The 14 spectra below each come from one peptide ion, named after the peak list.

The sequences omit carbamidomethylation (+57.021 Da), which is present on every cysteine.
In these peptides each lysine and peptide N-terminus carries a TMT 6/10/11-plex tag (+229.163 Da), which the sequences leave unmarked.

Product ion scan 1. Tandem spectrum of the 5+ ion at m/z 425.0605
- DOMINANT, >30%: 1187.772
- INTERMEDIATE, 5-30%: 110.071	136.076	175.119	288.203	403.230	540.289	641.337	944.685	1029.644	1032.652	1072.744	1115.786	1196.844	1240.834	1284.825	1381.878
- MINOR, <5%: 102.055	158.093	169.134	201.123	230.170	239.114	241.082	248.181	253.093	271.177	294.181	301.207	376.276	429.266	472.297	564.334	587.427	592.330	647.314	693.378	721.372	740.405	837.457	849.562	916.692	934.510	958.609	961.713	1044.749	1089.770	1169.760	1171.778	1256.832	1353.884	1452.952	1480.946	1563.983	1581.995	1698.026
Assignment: KKQDPPVTHDLR - 99%
Modifications: only the fixed ones
Molecular formula: C86[13C]12H164N23[15N]3O25
Theoretical neutral mass: 2120.2675 Da
Observed mass: 2120.266 Da
Fragment ions: 175.119 [y1], 288.203 [y2], 403.230 [y3], 540.289 [y4], 641.337 [y5], 740.405 [y6], 837.457 [y7], 934.510 [y8], 587.427 [b1], 944.685 [b2], 1072.744 [b3], 1187.772 [b4], 1284.825 [b5], 1381.878 [b6], 1480.946 [b7], 1581.995 [b8], 158.093 [y1-NH3], 271.177 [y2-NH3], 1169.760 [b4-H2O], 1563.983 [b8-H2O], 916.692 [a2], 1044.749 [a3], 1256.832 [a5], 1353.884 [a6], 1452.952 [a7], 201.123 [internal VT], 239.114 [internal TH], 253.093 [internal HD], 294.181 [internal PPV], 647.314 [internal PPVTHD], 110.071 [Imm-H], 230.170 [intact tag]

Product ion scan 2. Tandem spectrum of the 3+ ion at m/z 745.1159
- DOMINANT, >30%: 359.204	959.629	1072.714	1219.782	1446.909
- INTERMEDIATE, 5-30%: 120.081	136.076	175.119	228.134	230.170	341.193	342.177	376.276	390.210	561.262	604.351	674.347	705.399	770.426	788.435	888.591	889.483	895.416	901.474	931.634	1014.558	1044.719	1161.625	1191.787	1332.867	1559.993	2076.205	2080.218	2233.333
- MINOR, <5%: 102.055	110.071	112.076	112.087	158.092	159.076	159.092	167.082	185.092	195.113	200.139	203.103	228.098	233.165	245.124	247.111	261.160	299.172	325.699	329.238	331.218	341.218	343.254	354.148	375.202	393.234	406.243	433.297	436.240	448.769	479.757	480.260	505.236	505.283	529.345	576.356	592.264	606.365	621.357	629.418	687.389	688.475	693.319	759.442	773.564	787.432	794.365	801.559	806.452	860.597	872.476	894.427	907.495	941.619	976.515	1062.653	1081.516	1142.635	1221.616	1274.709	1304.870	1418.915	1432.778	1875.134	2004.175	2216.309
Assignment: TKLSALFINLISDPSR - 99%
Modifications: only the fixed ones
Molecular formula: C96[13C]8H175N23[15N]2O28
Theoretical neutral mass: 2232.3247 Da
Observed mass: 2232.326 Da
Fragment ions: 175.119 [y1], 359.204 [y3], 561.262 [y5], 674.347 [y6], 787.432 [y7], 901.474 [y8], 1014.558 [y9], 1161.625 [y10], 1274.709 [y11], 1432.778 [y13], 331.218 [b1], 688.475 [b2], 801.559 [b3], 888.591 [b4], 959.629 [b5], 1072.714 [b6], 1219.782 [b7], 1332.867 [b8], 1446.909 [b9], 1559.993 [b10], 1875.134 [b13], 158.092 [y1-NH3], 245.124 [y2-NH3], 341.193 [y3-H2O], 342.177 [y3-NH3], 941.619 [b5-H2O], 773.564 [a3], 860.597 [a4], 931.634 [a5], 1044.719 [a6], 1191.787 [a7], 1304.870 [a8], 1418.915 [a9], 2233.333 [precursor], 159.076 [internal SA], 167.082 [internal PS-H2O], 185.092 [internal PS], 200.139 [internal IN-CO], 228.134 [internal IN], 233.165 [internal LF-CO], 261.160 [internal LF], 341.218 [internal INL], 375.202 [internal FIN], 629.418 [internal KLSA], 112.087 [Imm-R-NH3], 120.081 [Imm-F], 230.170 [intact tag]

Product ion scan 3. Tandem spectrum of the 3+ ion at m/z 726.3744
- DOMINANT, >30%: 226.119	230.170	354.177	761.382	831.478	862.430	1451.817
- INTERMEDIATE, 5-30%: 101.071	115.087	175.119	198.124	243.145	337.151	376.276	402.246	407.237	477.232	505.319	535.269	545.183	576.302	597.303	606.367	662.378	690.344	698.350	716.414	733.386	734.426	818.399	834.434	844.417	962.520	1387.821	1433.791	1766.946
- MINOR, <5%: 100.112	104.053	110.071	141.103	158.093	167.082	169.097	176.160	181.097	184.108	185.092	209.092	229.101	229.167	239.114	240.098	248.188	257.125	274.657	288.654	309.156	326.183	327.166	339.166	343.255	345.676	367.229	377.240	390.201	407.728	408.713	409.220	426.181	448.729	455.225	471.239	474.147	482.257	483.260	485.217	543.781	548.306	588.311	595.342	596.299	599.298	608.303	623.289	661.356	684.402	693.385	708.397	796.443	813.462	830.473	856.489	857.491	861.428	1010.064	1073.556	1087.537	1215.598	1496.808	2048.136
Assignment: CSVNATPQQMPQTEK - 99%
Modifications: only the fixed ones
Molecular formula: C85[13C]8H155N23[15N]2O30S2
Theoretical neutral mass: 2176.1022 Da
Observed mass: 2176.101 Da
Fragment ions: 376.276 [y1], 505.319 [y2], 606.367 [y3], 734.426 [y4], 831.478 [y5], 962.520 [y6], 390.201 [b1], 477.232 [b2], 576.302 [b3], 690.344 [b4], 761.382 [b5], 862.430 [b6], 1087.537 [b8], 1215.598 [b9], 716.414 [y4-H2O], 813.462 [y5-H2O], 407.237 [y5-H2O 2+], 407.728 [y5-NH3 2+], 1073.556 [y7-NH3], 844.417 [b6-H2O], 548.306 [a3], 733.386 [a5], 834.434 [a6], 198.124 [internal PQ-CO], 226.119 [internal PQ], 229.101 [internal MP], 257.125 [internal QQ], 309.156 [internal TPQ-H2O], 327.166 [internal TPQ], 354.177 [internal PQQ], 455.225 [internal TPQQ], 485.217 [internal PQQM], 101.071 [Imm-Q], 104.053 [Imm-M], 230.170 [intact tag]

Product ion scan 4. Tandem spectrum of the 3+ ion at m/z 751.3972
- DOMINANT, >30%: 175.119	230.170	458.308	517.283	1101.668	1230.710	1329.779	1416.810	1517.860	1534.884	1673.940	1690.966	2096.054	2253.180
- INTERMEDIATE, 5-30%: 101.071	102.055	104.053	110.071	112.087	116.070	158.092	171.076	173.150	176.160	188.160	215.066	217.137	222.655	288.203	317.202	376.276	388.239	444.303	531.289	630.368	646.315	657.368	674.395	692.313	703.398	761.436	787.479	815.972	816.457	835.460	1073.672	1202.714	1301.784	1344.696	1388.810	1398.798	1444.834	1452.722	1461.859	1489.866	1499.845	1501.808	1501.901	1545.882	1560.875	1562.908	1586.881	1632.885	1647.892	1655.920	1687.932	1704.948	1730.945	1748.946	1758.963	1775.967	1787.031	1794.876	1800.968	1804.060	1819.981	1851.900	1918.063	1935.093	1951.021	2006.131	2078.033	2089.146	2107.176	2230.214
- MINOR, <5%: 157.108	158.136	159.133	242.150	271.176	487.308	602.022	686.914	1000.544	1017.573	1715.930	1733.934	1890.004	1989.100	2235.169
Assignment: SMEDKGMTNINDGLLR - 90%
Modifications: only the fixed ones
Molecular formula: C88[13C]8H164N24[15N]2O31S2
Theoretical neutral mass: 2251.1706 Da
Observed mass: 2251.170 Da
Fragment ions: 175.119 [y1], 288.203 [y2], 458.308 [y4], 1560.875 [y12], 317.202 [b1], 692.313 [b4], 1452.722 [b9], 1794.876 [b12], 1851.900 [b13], 157.108 [y1-H2O], 158.092 [y1-NH3], 271.176 [y2-NH3], 102.055 [Imm-E], 104.053 [Imm-M], 112.087 [Imm-R-NH3], 230.170 [intact tag]

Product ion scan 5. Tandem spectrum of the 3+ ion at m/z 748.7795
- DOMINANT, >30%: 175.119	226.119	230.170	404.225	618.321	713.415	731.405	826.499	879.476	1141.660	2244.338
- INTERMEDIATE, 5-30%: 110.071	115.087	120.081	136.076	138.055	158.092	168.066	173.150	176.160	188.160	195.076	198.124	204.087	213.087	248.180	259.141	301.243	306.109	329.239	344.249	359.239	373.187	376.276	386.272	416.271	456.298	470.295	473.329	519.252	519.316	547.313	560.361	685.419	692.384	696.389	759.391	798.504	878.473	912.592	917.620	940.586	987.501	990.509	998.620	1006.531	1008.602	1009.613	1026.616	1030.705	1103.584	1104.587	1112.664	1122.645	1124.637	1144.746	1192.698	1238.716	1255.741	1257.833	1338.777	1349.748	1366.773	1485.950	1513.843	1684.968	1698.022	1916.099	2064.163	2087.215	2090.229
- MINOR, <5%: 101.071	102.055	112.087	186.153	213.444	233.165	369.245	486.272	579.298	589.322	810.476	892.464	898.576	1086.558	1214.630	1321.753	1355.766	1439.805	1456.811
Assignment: VSMPDVELNLKSPK - 99%
Modifications: only the fixed ones
Molecular formula: C92[13C]12H177N20[15N]3O28S
Theoretical neutral mass: 2243.3168 Da
Observed mass: 2243.317 Da
Fragment ions: 376.276 [y1], 473.329 [y2], 560.361 [y3], 917.620 [y4], 1030.705 [y5], 1144.746 [y6], 1257.833 [y7], 1485.950 [y9], 1698.022 [y11], 1916.099 [y13], 329.239 [b1], 416.271 [b2], 547.313 [b3], 759.391 [b5], 987.501 [b7], 1214.630 [b9], 1684.968 [b11], 456.298 [y2-NH3], 301.243 [a1], 519.316 [a3], 2244.338 [precursor], 102.055 [Imm-E], 230.170 [intact tag]

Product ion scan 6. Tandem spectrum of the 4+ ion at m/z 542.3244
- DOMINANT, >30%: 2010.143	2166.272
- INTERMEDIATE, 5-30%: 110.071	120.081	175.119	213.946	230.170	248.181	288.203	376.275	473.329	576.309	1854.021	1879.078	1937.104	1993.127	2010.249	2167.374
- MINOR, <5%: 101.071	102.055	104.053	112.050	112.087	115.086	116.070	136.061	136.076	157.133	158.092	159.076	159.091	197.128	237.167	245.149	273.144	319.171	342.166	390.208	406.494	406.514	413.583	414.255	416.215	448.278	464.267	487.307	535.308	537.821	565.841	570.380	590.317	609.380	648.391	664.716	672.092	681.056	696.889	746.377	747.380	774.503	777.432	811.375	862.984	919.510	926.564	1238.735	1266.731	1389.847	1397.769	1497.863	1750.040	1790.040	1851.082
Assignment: FSALEEKEKELR - 99%
Modifications: only the fixed ones
Molecular formula: C89[13C]12H167N20[15N]3O28
Theoretical neutral mass: 2165.2665 Da
Observed mass: 2165.268 Da
Fragment ions: 175.119 [y1], 288.203 [y2], 774.503 [y4], 1389.847 [y7], 1790.040 [y11], 464.267 [b2], 535.308 [b3], 648.391 [b4], 777.432 [b5], 696.889 [b8 2+], 1750.040 [b9], 1879.078 [b10], 158.092 [y1-NH3], 1851.082 [a10], 537.821 [precursor-H2O 4+], 2166.272 [precursor], 102.055 [Imm-E], 112.087 [Imm-R-NH3], 120.081 [Imm-F], 230.170 [intact tag]

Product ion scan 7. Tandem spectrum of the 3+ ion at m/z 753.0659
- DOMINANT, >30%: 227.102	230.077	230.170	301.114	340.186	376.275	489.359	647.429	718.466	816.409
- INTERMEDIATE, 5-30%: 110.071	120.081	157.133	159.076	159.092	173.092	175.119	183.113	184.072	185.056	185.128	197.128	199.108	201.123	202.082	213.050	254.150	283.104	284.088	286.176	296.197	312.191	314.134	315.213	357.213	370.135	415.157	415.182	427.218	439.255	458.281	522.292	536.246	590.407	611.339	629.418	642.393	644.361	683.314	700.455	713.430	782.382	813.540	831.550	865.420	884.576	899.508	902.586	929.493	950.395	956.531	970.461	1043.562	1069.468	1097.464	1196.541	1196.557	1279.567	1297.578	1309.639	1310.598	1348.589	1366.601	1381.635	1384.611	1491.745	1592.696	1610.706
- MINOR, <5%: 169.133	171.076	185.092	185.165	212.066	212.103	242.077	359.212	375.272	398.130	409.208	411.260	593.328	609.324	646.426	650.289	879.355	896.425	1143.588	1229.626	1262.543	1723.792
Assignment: EVWGDIVDASGWAPVASIR - 90%
Modifications: only the fixed ones
Molecular formula: C100[13C]4H158N25[15N]O30
Theoretical neutral mass: 2256.1742 Da
Observed mass: 2256.176 Da
Fragment ions: 175.119 [y1], 642.393 [y6], 713.430 [y7], 899.508 [y8], 956.531 [y9], 1043.562 [y10], 1229.626 [y12], 359.212 [b1], 458.281 [b2], 644.361 [b3], 816.409 [b5], 929.493 [b6], 1143.588 [b8], 159.092 [Imm-W], 230.170 [intact tag]

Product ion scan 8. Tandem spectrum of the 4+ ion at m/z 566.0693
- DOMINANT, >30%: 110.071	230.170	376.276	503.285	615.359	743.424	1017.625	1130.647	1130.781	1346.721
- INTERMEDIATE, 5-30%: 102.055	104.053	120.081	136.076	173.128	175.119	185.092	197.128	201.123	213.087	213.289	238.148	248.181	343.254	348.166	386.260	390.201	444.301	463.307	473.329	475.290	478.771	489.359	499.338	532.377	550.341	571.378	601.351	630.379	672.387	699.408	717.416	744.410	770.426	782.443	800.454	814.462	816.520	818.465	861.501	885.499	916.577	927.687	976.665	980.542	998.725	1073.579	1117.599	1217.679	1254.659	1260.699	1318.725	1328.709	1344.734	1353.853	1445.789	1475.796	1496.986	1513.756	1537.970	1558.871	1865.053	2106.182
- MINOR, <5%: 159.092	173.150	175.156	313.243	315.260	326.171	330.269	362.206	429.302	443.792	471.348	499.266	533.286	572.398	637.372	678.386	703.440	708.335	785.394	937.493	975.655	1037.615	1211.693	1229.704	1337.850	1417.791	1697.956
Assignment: CILTTVDPDTGVIDRK - 99%
Modifications: only the fixed ones
Molecular formula: C92[13C]8H171N23[15N]2O31S
Theoretical neutral mass: 2260.2503 Da
Observed mass: 2260.248 Da
Fragment ions: 376.276 [y1], 532.377 [y2], 916.577 [y6], 1017.625 [y7], 1229.704 [y9], 615.359 [y9 2+], 1344.734 [y10], 390.201 [b1], 503.285 [b2], 717.416 [b4], 818.465 [b5], 630.379 [y3-NH3], 1211.693 [y9-H2O], 699.408 [b4-H2O], 800.454 [b5-H2O], 362.206 [a1], 475.290 [a2], 230.170 [intact tag]

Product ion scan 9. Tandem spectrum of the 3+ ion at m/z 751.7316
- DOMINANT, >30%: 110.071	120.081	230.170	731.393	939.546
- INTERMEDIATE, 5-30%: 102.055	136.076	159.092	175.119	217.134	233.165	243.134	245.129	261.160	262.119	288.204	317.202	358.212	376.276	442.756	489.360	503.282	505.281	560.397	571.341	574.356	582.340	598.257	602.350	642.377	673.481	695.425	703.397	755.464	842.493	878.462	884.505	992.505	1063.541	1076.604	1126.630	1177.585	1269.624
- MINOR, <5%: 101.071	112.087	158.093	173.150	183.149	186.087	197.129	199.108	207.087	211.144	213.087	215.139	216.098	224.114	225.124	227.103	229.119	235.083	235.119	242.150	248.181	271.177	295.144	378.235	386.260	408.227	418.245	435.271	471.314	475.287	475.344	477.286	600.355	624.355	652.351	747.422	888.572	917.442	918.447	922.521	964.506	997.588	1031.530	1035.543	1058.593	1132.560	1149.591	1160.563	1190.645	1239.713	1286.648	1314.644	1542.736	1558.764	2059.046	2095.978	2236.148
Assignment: SWVEFNANHPFLFFIR - 99%
Modifications: only the fixed ones
Molecular formula: C108[13C]4H154N25[15N]O24
Theoretical neutral mass: 2252.1734 Da
Observed mass: 2252.173 Da
Fragment ions: 175.119 [y1], 288.204 [y2], 435.271 [y3], 582.340 [y4], 695.425 [y5], 842.493 [y6], 939.546 [y7], 1076.604 [y8], 1190.645 [y9], 317.202 [b1], 503.282 [b2], 602.350 [b3], 731.393 [b4], 878.462 [b5], 992.505 [b6], 1063.541 [b7], 1177.585 [b8], 1314.644 [b9], 1558.764 [b11], 158.093 [y1-NH3], 271.177 [y2-NH3], 418.245 [y3-NH3], 922.521 [y7-NH3], 1160.563 [b8-NH3], 1031.530 [b15-NH3 2+], 475.287 [a2], 574.356 [a3], 703.397 [a4], 964.506 [a6], 1035.543 [a7], 1149.591 [a8], 1286.648 [a9], 186.087 [internal NA], 217.134 [internal PF-CO], 229.119 [internal VE], 233.165 [internal FL-CO], 235.119 [internal HP], 245.129 [internal PF], 261.160 [internal FL], 262.119 [internal FN], 295.144 [internal FF], 358.212 [internal PFL], 408.227 [internal FLF], 505.281 [internal PFLF], 652.351 [internal PFLFF], 102.055 [Imm-E], 110.071 [Imm-H], 112.087 [Imm-R-NH3], 120.081 [Imm-F], 159.092 [Imm-W], 230.170 [intact tag]

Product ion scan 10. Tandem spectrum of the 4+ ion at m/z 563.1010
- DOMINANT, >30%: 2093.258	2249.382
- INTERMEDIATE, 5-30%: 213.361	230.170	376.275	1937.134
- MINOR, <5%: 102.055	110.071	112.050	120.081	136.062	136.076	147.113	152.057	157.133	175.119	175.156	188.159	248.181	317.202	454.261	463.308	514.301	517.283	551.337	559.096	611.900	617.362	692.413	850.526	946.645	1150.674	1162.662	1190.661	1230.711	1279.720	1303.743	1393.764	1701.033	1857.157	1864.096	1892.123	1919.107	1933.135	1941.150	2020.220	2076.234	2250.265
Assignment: YYNKYINVKK - 90%
Modifications: only the fixed ones
Molecular formula: C96[13C]16H177N19[15N]4O24
Theoretical neutral mass: 2248.3755 Da
Observed mass: 2248.375 Da
Fragment ions: 376.275 [y1], 946.645 [y4], 611.900 [y6 2+], 1857.157 [y9], 514.301 [b4 2+], 1190.661 [b5], 1303.743 [b6], 1162.662 [a5], 2249.382 [precursor], 136.076 [Imm-Y], 230.170 [intact tag]

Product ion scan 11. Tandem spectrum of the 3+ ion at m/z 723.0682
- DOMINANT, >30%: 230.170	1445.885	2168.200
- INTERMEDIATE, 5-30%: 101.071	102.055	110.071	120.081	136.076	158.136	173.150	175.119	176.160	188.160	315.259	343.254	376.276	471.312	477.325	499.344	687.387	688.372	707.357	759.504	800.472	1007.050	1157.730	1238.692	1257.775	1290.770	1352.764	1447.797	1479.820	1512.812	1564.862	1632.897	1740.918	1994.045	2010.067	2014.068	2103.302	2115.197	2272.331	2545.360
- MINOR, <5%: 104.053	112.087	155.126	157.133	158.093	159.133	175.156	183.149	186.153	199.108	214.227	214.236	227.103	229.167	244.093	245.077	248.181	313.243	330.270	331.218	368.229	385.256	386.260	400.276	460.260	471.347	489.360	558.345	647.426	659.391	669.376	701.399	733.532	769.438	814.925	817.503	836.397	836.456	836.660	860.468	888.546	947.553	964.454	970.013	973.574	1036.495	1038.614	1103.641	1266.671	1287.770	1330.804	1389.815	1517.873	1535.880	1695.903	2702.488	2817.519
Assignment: TLEDIEKNYMSPLR - 90%
Modifications: only the fixed ones
Molecular formula: C90[13C]8H161N21[15N]2O29S
Theoretical neutral mass: 2166.1760 Da
Observed mass: 2166.183 Da
Fragment ions: 175.119 [y1], 385.256 [y3], 1479.820 [y10], 331.218 [b1], 688.372 [b4], 701.399 [b8 2+], 1564.862 [b9], 1695.903 [b10], 158.093 [y1-NH3], 368.229 [y3-NH3], 102.055 [Imm-E], 104.053 [Imm-M], 112.087 [Imm-R-NH3], 136.076 [Imm-Y], 230.170 [intact tag]

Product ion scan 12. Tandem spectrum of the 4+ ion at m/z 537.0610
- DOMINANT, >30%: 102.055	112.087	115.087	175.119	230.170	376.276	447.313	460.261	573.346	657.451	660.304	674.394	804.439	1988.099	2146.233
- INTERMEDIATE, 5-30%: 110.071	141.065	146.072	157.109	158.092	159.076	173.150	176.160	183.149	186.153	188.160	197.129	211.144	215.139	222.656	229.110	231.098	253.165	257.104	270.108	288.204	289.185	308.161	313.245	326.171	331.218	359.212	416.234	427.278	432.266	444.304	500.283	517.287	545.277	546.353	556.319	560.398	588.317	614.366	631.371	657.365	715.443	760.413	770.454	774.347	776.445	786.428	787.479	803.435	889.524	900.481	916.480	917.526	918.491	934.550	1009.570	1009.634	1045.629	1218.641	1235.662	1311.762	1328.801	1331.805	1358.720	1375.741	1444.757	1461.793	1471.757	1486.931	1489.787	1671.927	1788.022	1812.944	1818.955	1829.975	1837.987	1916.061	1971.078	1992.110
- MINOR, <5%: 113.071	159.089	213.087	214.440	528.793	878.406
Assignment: EGEDNSKRNPIAK - 99%
Modifications: only the fixed ones
Molecular formula: C83[13C]12H160N23[15N]3O29
Theoretical neutral mass: 2144.2158 Da
Observed mass: 2144.215 Da
Fragment ions: 376.276 [y1], 447.313 [y2], 560.398 [y3], 657.451 [y4], 359.212 [b1], 416.234 [b2], 545.277 [b3], 660.304 [b4], 774.347 [b5], 1218.641 [b7], 1471.757 [b9-NH3], 331.218 [a1], 517.287 [a3], 102.055 [Imm-E], 112.087 [Imm-R-NH3], 230.170 [intact tag]

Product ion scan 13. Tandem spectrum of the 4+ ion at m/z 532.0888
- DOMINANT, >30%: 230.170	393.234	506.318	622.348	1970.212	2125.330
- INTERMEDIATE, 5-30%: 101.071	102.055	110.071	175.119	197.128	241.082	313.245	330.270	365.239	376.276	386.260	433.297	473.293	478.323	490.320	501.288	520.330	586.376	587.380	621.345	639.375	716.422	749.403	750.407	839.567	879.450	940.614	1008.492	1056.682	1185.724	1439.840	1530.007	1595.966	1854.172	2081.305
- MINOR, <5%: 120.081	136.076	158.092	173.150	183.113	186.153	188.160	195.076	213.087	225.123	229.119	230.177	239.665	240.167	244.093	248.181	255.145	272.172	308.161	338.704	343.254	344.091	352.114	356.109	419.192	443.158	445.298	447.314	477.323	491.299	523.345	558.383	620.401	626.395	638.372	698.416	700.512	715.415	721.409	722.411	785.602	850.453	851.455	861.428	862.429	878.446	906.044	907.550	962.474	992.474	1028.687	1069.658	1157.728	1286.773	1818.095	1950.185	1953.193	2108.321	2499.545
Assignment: LKINEETPLKPR - 90%
Modifications: only the fixed ones
Molecular formula: C88[13C]12H172N21[15N]3O25
Theoretical neutral mass: 2124.3239 Da
Observed mass: 2124.326 Da
Fragment ions: 175.119 [y1], 272.172 [y2], 839.567 [y5], 940.614 [y6], 1069.658 [y7], 343.254 [b1], 700.512 [b2], 1056.682 [b5], 1185.724 [b6], 1286.773 [b7], 1854.172 [b10], 158.092 [y1-NH3], 255.145 [y2-NH3], 520.330 [b5-NH3 2+], 785.602 [a3], 1028.687 [a5], 1157.728 [a6], 2125.330 [precursor], 102.055 [Imm-E], 230.170 [intact tag]

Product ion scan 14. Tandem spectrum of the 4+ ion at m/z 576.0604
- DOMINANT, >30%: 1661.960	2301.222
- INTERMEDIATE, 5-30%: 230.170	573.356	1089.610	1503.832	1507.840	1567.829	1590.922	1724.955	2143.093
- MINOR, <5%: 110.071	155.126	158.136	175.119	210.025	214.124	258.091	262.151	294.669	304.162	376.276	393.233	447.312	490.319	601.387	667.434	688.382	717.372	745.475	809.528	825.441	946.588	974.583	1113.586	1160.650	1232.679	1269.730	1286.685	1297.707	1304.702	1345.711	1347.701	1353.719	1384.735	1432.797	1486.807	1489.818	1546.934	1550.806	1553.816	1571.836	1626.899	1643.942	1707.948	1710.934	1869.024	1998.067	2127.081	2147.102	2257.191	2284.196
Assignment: SRDEVTSHQKLEEER - 90%
Modifications: only the fixed ones
Molecular formula: C90[13C]8H163N27[15N]2O34
Theoretical neutral mass: 2300.2126 Da
Observed mass: 2300.212 Da
Fragment ions: 175.119 [y1], 304.162 [y2], 1160.650 [y7], 1297.707 [y8], 1384.735 [y9], 294.669 [b3 2+], 717.372 [b4], 1626.899 [b10], 1869.024 [b12], 1998.067 [b13], 1567.829 [y11-NH3], 2301.222 [precursor], 110.071 [Imm-H], 230.170 [intact tag]

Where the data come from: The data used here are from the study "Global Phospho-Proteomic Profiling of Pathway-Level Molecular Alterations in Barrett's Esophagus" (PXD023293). The sample under study is from Homo sapiens. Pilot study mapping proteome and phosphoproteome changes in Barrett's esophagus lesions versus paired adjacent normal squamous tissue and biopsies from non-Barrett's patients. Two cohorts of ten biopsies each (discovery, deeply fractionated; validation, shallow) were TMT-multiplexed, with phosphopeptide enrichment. Proteolysis: trypsin. Analysis was carried out on Q Exactive HF-X. Fragments with a clear isotope pattern were recalculated as singly charged ions.